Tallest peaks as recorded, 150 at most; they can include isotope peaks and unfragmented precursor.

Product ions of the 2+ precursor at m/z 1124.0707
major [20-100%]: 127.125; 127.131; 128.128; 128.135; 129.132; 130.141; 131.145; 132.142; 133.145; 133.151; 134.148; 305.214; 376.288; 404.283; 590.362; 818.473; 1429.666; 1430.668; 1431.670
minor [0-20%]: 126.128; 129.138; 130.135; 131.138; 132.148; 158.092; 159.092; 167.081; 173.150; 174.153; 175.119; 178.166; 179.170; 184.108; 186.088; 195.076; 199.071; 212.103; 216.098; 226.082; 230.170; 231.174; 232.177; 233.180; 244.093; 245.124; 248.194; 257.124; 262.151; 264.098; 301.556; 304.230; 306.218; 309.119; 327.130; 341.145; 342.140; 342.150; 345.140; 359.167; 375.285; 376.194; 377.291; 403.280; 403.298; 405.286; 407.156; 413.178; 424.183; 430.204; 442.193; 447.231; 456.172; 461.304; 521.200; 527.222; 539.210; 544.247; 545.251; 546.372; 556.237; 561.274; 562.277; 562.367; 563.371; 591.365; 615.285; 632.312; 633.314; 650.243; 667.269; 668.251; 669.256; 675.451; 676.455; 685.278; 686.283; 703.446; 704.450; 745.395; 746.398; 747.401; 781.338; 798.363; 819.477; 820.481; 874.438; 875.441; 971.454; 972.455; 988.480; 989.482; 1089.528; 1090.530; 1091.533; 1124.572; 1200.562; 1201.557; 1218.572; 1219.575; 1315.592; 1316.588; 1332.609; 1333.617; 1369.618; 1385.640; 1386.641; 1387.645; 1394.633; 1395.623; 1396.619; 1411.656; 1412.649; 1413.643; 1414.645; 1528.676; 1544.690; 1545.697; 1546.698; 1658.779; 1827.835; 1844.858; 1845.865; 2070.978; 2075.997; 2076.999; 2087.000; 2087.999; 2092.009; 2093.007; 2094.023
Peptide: [TMTpro]-VWLDPNETNEIANANSR
Estimated confidence: 99%
Chemical formula: C90[13C]7H152N26[15N]2O33; Calculated monoisotopic mass: 2246.1252 Da; Precursor mass error: +0.7 ppm; Bond coverage: 16 of 16; Protein's organism: Rattus norvegicus; Observed mass: 2246.127 Da
Peak annotations: 175.119 y1, 262.151 y2, 376.194 y3, 447.231 y4, 561.274 y5, 632.312 y6, 745.395 y7, 874.438 y8, 988.480 y9, 1089.528 y10, 1218.572 y11, 1332.609 y12, 1429.666 y13, 1544.690 y14, 404.283 b1, 590.362 b2, 703.446 b3, 818.473 b4, 158.092 y1-NH3, 245.124 y2-NH3, 359.167 y3-NH3, 430.204 y4-NH3, 544.247 y5-NH3, 615.285 y6-NH3, 971.454 y9-NH3, 1200.562 y11-H2O, 1315.592 y12-NH3, 1411.656 y13-H2O, 1412.649 y13-NH3, 376.288 a1, 562.367 a2, 675.451 a3, 184.108 internal PN-CO, 186.088 internal AN, 212.103 internal PN, 216.098 internal TN, 226.082 internal NE-H2O, 244.093 internal NE, 257.124 internal ANA, 327.130 internal DPN, 341.145 internal PNE, 345.140 internal NET, 442.193 internal PNET, 456.172 internal DPNE, 556.237 internal PNETN, 685.278 internal PNETNE, 159.092 W immonium, 305.214 tag ion, 126.128 reporter ion, 127.125 reporter ion, 127.131 reporter ion, 128.128 reporter ion, 128.135 reporter ion, 129.132 reporter ion, 129.138 reporter ion, 130.135 reporter ion, 130.141 reporter ion, 131.138 reporter ion, 131.145 reporter ion, 132.142 reporter ion, 132.148 reporter ion, 133.145 reporter ion, 133.151 reporter ion, 134.148 reporter ion, 306.218 tag ion M+1, 342.150 internal PNE M+1, 377.291 a1 M+1, 405.286 b1 M+1, 545.251 y5-NH3 M+1, 562.277 y5 M+1, 563.371 a2 M+1, 591.365 b2 M+1, 633.314 y6 M+1, 676.455 a3 M+1, 686.283 internal PNETNE M+1, 704.450 b3 M+1, 746.398 y7 M+1, 747.401 y7 M+2, 819.477 b4 M+1, 820.481 b4 M+2, 875.441 y8 M+1, 972.455 y9-NH3 M+1, 989.482 y9 M+1, 1090.530 y10 M+1, 1091.533 y10 M+2, 1219.575 y11 M+1, 1316.588 y12-NH3 M+1, 1333.617 y12 M+1, 1413.643 y13-NH3 M+1, 1414.645 y13-NH3 M+2

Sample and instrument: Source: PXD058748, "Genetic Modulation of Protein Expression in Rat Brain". The sample was prepared from Rattus norvegicus. Experimental condition: material: whole brain. Digestion protease: trypsin. Precursors were fragmented using HCD; instrument: Orbitrap Fusion.